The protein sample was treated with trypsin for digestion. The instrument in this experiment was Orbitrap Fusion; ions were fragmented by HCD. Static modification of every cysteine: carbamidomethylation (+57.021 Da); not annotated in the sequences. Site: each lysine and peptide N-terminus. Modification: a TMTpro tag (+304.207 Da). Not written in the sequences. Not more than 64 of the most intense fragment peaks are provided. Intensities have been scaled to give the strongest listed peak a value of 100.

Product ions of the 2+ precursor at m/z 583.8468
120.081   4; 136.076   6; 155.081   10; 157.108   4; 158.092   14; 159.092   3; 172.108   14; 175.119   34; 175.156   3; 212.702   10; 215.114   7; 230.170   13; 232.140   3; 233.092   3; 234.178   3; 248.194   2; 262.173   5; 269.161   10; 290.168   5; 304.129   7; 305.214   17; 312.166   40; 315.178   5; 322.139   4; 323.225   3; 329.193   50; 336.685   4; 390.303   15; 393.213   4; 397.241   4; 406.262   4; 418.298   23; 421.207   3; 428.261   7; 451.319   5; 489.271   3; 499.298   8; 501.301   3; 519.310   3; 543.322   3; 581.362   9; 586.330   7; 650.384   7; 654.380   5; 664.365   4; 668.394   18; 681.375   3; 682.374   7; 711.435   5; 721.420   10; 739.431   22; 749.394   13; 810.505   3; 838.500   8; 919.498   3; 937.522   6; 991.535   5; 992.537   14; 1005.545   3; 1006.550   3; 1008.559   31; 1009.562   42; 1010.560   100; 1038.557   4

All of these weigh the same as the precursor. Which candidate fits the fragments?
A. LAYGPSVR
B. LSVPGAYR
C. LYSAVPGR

Select C (LYSAVPGR). How many b and y ions match? 3 for A, 3 for B and 12 for C.

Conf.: very strong
Assigned peaks: 136.076 = imm. Y; 155.081 = internal PG; 157.108 = y1-H2O; 158.092 = y1-NH3; 175.119 = y1; 215.114 = y2-NH3; 232.140 = y2; 304.129 = internal YSA-H2O; 305.214 = tag ion; 312.166 = y3-NH3; 322.139 = internal YSA; 329.193 = y3; 390.303 = a1; 418.298 = b1; 421.207 = internal YSAV; 428.261 = y4; 499.298 = y5; 581.362 = b2; 586.330 = y6; 650.384 = b3-H2O; 668.394 = b3; 711.435 = a4; 721.420 = b4-H2O; 739.431 = b4; 749.394 = y7; 810.505 = a5; 838.500 = b5